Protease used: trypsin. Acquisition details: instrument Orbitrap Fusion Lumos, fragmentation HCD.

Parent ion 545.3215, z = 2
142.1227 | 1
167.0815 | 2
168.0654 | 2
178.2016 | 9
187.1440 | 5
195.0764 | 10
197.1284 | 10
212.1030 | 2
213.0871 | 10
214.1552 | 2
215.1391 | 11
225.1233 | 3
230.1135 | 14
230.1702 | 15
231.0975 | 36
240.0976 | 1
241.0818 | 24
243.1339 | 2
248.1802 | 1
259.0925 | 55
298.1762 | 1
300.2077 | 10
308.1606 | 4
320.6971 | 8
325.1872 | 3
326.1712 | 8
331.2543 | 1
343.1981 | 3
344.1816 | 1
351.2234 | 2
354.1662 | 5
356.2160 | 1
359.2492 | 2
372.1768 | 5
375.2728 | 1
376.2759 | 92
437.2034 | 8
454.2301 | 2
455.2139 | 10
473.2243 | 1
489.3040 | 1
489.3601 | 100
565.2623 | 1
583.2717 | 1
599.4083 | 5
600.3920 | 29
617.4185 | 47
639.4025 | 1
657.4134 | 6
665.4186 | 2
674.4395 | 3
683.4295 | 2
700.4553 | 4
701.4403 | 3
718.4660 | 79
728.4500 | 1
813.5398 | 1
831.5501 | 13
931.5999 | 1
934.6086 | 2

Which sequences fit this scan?
EEITQLK[+229.1629] (confidence 0.99)

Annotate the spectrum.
{"int. IT-CO": 187.1440, "int. IT-H2O": 197.1284, "int. TQ-H2O": 212.1030, "int. IT": 215.1391, "int. EI-H2O": 225.1233, "int. TQ": 230.1135, "whole tag": 230.1702, "a2": 231.0975, "b2-H2O": 241.0818, "int. EI": 243.1339, "b2": 259.0925, "int. ITQ-H2O": 325.1872, "int. ITQ": 343.1981, "a3": 344.1816, "y4-NH3^2": 351.2234, "b3-H2O": 354.1662, "y1-NH3": 359.2492, "b3": 372.1768, "y1": 376.2759, "b4-H2O": 455.2139, "b4": 473.2243, "y2": 489.3601, "b5-H2O": 583.2717, "y3-H2O": 599.4083, "y3-NH3": 600.3920, "y3": 617.4185, "y4-H2O": 700.4553, "y4-NH3": 701.4403, "y4": 718.4660, "y5-H2O": 813.5398, "y5": 831.5501}

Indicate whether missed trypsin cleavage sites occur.
No.

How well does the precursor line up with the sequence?
Compared with the calculated m/z (545.3213), the error amounts to +0.4 ppm.

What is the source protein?
Ribosome-binding protein 1 (Rrbp1, Q99PL5), residues 1539 to 1545.